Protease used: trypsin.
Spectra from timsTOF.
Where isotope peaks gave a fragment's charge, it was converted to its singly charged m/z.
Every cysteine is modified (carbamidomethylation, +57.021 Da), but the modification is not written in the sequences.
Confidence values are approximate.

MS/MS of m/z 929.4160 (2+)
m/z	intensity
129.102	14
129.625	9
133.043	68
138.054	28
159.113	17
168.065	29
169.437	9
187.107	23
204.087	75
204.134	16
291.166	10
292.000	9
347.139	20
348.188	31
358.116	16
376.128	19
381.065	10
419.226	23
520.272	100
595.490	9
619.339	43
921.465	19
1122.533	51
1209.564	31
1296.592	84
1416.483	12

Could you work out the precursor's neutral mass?
1856.817 Da [(m/z − 1.00728) × 2].

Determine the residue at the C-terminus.
Lysine, written K.

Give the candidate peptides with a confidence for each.
#1 SVCSQSSSNSSQVTAGSGK [99%]

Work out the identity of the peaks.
{"129.102": "y1-H2O", "133.043": "C(cam) immonium", "159.113": "a2", "187.107": "b2", "204.134": "y2", "291.166": "y3", "347.139": "b3", "348.188": "y4", "358.116": "CSQ-H2O internal", "376.128": "CSQ internal", "419.226": "y5", "520.272": "y6", "619.339": "y7", "921.465": "y10", "1122.533": "y12", "1209.564": "y13", "1296.592": "y14"}